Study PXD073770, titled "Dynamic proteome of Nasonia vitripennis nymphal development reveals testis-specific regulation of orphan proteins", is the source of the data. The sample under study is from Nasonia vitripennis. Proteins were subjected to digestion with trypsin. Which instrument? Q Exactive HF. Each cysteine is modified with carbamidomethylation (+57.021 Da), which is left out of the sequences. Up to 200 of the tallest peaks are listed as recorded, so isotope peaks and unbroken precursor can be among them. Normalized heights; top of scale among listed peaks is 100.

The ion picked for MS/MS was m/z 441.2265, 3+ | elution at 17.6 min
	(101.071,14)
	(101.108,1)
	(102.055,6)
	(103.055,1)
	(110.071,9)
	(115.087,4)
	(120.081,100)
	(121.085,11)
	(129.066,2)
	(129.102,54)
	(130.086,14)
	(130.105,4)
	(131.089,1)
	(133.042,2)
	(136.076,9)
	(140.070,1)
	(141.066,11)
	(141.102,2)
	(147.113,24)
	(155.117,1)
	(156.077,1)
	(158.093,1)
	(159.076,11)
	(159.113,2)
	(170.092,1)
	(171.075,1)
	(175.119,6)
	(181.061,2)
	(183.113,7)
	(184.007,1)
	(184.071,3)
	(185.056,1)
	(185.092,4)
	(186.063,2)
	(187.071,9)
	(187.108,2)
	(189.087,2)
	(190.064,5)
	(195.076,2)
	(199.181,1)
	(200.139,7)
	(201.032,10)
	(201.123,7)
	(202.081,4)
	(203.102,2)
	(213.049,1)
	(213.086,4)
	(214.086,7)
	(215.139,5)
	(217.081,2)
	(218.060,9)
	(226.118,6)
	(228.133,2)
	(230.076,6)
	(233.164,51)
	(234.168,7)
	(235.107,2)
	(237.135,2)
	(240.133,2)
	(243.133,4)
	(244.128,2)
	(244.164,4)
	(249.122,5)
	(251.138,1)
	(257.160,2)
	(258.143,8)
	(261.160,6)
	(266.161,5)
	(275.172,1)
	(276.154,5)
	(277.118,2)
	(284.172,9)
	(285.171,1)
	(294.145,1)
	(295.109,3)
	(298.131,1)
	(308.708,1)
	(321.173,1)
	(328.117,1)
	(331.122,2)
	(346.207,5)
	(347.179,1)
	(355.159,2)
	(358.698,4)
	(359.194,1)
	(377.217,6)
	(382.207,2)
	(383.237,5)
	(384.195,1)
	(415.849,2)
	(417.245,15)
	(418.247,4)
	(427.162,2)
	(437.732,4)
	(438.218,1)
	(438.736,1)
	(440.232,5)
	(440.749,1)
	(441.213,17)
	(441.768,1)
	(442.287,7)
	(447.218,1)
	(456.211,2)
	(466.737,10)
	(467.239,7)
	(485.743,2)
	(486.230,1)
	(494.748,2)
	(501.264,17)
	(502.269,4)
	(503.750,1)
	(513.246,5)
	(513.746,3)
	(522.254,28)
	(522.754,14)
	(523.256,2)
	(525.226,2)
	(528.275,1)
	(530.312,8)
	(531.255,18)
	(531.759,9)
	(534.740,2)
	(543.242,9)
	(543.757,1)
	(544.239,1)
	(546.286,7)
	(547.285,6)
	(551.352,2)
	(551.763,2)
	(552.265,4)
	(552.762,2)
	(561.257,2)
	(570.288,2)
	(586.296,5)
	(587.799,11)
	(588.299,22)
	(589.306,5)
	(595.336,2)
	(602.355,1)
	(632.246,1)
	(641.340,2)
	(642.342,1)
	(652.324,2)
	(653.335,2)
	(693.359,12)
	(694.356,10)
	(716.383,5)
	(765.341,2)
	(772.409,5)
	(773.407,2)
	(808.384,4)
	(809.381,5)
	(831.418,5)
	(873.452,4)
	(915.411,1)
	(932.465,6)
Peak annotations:
m/z 147.113: y1 +K
m/z 276.154: y2 +E
m/z 501.264: y4 +PQ
m/z 251.138: y4^2
m/z 588.299: y5 +S
m/z 716.383: y6 +K
m/z 358.698: y6^2
m/z 831.418: y7 +D
m/z 932.465: y8 +T
m/z 466.737: y8^2
m/z 531.255: y9^2 +E
m/z 587.799: y10^2 +I
m/z 261.160: b2 +FI
m/z 129.102: y1-H2O
m/z 130.086: y1-NH3
m/z 258.143: y2-H2O
m/z 570.288: y5-H2O
m/z 522.254: y9-H2O^2
m/z 233.164: a2
m/z 185.092: int SP
m/z 189.087: int TD-CO
m/z 215.139: int IE-CO
m/z 217.081: int TD
m/z 226.118: int PQ
m/z 243.133: int IE
m/z 244.128: int DK
m/z 355.159: int PQE
m/z 101.071: imm. Q
m/z 101.108: imm. K
m/z 102.055: imm. E
m/z 120.081: imm. F
m/z 121.085: imm. F iso1
m/z 130.105: y1-H2O iso1
m/z 131.089: y1-NH3 iso1
m/z 234.168: a2 iso1
m/z 467.239: y8^2 iso1
m/z 502.269: y4 iso1
m/z 522.754: y9-H2O^2 iso1
m/z 523.256: y9-H2O^2 iso2
m/z 531.759: y9^2 iso1
m/z 589.306: y5 iso1
Peptide call: FIETDKSPQEK
Certainty: firm
Next best: none in contention
Modifications: none | Chemical formula: C58H92N14O21 | Mass error: +1.2 ppm | Intensity explained: 55% | Observed mass: 1320.658 Da | Residues the ladder does not order: P8-Q9